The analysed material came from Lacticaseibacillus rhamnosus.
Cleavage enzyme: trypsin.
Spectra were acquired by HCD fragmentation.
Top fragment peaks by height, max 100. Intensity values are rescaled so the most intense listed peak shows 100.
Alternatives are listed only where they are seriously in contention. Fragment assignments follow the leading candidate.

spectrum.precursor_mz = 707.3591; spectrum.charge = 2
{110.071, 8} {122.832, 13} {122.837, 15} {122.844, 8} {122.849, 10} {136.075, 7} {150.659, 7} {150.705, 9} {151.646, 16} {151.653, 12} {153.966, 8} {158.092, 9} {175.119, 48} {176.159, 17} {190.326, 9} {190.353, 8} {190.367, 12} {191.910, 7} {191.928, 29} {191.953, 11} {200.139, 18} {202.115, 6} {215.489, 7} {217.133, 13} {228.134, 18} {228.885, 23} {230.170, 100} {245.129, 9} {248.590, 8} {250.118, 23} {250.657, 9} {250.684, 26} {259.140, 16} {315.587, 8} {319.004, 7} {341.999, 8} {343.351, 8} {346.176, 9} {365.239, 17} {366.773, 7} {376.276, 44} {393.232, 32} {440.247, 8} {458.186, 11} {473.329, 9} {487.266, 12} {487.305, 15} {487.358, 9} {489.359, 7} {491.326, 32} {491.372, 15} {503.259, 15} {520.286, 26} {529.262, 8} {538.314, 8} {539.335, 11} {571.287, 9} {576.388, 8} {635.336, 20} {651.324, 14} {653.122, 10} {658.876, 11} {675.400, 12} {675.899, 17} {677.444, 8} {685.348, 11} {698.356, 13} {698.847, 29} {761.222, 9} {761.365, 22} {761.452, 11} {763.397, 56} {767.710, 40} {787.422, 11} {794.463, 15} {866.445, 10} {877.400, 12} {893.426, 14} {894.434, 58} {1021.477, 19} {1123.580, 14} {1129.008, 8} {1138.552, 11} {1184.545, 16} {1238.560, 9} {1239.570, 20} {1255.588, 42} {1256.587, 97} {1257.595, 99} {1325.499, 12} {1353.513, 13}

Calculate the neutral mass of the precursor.
Computed: 1412.704 Da. Method: (m/z − 1.00728) × 2.

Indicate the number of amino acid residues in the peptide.
The peptide is 9 residues long.

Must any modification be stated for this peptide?
Yes. What should be reported: a TMT 6/10/11-plex tag on the N-terminus.

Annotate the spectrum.
tag ion = 230.170 | b5 = 894.434 | b4 = 763.397 | y1 = 175.119 | b1 = 393.232 | p-NH3^2+ = 698.847 | y4 = 520.286 | y6-H2O = 761.365 | b3 = 635.336 | y8 = 1021.477 | a1 = 365.239 | y2-NH3 = 259.140 | y4-NH3 = 503.259 | y7 = 893.426 | y5 = 651.324 | p-H2O^2+ = 698.356 | b5-NH3 = 877.400 | b7 = 1138.552 | y1-NH3 = 158.092 | int. PFT = 346.176 | imm(Y) = 136.075

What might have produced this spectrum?
* (tmt)-YQNQMPFTR (0.99)

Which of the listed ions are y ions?
y1, y4, y5, y7 and y8.

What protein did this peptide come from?
DNA-directed RNA polymerase subunit delta (BWR10_02105, A0AAX0K526), residues 222 to 230 (not unique: other genes encoding it, 1).

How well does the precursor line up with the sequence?
The theoretical value, m/z 707.3610, yields a relative error of -2.6 ppm.